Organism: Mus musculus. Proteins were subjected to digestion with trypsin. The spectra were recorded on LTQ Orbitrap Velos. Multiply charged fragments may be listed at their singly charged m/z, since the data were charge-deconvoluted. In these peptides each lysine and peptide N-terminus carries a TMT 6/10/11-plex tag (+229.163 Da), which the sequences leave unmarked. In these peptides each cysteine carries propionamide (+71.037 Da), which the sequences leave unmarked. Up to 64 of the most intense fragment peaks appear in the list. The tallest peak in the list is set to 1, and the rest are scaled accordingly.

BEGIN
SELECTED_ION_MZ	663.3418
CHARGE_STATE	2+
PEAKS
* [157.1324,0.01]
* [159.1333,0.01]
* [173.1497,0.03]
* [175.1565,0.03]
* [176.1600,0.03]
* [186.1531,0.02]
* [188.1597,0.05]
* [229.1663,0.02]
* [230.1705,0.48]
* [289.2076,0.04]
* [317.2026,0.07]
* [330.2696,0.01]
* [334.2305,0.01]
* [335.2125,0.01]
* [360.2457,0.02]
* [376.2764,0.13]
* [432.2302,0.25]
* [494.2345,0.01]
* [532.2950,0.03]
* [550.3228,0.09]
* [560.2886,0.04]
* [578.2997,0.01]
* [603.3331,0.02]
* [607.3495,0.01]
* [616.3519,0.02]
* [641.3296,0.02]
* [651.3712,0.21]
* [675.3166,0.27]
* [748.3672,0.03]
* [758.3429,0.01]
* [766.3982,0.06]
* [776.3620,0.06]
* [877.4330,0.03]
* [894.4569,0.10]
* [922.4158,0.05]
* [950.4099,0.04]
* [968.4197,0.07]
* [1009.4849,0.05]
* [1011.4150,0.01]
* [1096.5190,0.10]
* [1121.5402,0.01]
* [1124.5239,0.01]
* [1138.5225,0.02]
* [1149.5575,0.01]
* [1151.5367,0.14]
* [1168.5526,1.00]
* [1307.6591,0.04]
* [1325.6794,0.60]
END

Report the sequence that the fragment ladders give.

The precursor is at m/z 663.3418, its charge is 2+, and its neutral mass is 1324.669 Da.

Stepping through the y ions from the C-terminus, beginning from water plus a proton (19.018):
y1 376.2764: +357.2586 = K(+229.16)
y2 550.3228: +174.0464 = C(+71.04)
y3 651.3712: +101.0484 = T
y4 766.3982: +115.0270 = D
y5 894.4569: +128.0587 = Q
y6 1009.4849: +115.0280 = D
Last y ion to MH+: 316.19 = S with the terminal +229.16

b series (read from the N-terminus; start 1.007, a proton):
b1 317.2026: +316.1953 = S with the terminal +229.16
b2 432.2302: +115.0276 = D
b3 560.2886: +128.0584 = Q
b4 675.3166: +115.0280 = D
b5 776.3620: +101.0454 = T
b6 950.4099: +174.0479 = C(+71.04)
MH+ - H2O - last b ion: 357.26 = K(+229.16)

The matched peptide is SDQDTCK, calculated mass 1324.670 Da.

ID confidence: confident
Ions assigned:
230.1705,whole tag
289.2076,a1
317.2026,b1
376.2764,y1
432.2302,b2
532.2950,a3
550.3228,y2
560.2886,b3
651.3712,y3
675.3166,b4
748.3672,a5
766.3982,y4
776.3620,b5
877.4330,y5-NH3
894.4569,y5
922.4158,a6
950.4099,b6
1009.4849,y6
1325.6794,p